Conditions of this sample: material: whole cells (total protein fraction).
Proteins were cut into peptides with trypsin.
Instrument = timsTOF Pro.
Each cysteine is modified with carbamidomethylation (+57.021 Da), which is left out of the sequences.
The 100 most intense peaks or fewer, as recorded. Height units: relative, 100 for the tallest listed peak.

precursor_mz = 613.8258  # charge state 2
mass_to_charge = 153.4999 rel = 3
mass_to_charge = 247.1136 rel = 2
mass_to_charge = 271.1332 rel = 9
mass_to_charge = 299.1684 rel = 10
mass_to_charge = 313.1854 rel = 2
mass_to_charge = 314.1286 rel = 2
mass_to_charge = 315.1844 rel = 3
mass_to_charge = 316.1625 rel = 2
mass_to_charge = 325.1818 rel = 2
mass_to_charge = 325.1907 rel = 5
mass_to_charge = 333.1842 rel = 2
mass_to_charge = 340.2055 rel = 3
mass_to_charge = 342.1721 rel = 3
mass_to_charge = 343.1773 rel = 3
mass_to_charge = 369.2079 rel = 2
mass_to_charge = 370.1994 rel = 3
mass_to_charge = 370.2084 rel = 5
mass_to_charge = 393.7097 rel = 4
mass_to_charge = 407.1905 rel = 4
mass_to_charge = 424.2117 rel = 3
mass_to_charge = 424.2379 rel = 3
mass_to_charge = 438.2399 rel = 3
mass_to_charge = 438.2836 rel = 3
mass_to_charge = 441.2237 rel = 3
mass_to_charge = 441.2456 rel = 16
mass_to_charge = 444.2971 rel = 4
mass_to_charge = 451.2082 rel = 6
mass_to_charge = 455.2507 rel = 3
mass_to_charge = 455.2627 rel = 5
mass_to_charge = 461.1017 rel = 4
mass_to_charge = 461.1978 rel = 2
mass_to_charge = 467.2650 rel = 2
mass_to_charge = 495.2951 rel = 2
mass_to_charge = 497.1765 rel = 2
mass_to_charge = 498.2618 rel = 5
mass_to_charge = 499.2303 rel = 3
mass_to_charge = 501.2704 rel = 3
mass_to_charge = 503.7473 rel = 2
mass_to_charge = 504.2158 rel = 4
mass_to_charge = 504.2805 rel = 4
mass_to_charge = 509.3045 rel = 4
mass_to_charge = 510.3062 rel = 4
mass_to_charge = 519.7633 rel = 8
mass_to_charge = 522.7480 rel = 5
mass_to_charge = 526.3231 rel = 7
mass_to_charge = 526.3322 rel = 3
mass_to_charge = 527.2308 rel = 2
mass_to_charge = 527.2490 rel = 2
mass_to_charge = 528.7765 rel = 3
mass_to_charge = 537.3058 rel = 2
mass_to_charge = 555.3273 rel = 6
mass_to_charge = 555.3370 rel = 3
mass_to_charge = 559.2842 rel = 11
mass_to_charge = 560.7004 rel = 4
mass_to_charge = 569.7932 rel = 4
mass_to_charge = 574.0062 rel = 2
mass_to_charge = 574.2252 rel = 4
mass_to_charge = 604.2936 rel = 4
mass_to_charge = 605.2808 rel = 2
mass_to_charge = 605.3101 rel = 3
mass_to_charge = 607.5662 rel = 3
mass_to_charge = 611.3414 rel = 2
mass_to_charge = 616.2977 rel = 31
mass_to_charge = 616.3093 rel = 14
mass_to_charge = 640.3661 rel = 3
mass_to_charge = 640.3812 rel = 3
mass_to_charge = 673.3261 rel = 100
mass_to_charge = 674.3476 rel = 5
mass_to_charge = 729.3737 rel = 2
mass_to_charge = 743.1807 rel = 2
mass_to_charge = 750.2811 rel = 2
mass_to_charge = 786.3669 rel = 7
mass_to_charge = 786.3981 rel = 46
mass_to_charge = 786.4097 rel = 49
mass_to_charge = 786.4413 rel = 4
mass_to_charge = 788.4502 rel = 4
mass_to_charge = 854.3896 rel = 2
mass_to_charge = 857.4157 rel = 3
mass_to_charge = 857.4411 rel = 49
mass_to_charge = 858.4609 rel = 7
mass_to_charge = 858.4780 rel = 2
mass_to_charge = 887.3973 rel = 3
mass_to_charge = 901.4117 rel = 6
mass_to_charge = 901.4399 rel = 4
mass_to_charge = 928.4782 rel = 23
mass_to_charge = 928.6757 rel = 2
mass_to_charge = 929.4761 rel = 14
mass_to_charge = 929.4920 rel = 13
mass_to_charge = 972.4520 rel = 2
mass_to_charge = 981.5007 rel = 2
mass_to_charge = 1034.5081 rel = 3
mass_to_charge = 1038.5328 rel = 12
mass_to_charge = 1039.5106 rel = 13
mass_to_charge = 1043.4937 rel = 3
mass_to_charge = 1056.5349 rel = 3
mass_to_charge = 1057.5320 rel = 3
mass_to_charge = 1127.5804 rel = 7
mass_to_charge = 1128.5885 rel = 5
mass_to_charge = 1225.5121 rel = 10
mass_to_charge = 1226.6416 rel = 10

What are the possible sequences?
- VAQAALGGPESAR: 0.99

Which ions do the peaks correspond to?
333.1842 y3; 559.2842 y5; 616.3093 y6; 673.3261 y7; 786.4097 y8; 393.7097 y8++; 857.4411 y9; 928.4782 y10; 1056.5349 y11; 528.7765 y11++; 1127.5804 y12; 299.1684 b3; 370.2084 b4; 441.2456 b5; 611.3414 b7; 981.5007 b11; 316.1625 y3-NH3; 1038.5328 y11-H2O; 1039.5106 y11-NH3; 519.7633 y11-H2O++; 424.2117 b5-NH3; 537.3058 b6-NH3; 1034.5081 b12-H2O; 605.3101 precursor-NH3++; 1226.6416 precursor; 313.1854 int AALG; 929.4761 y10 13C; 1057.5320 y11 13C; 1128.5885 y12 13C

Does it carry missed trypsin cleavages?
None were missed.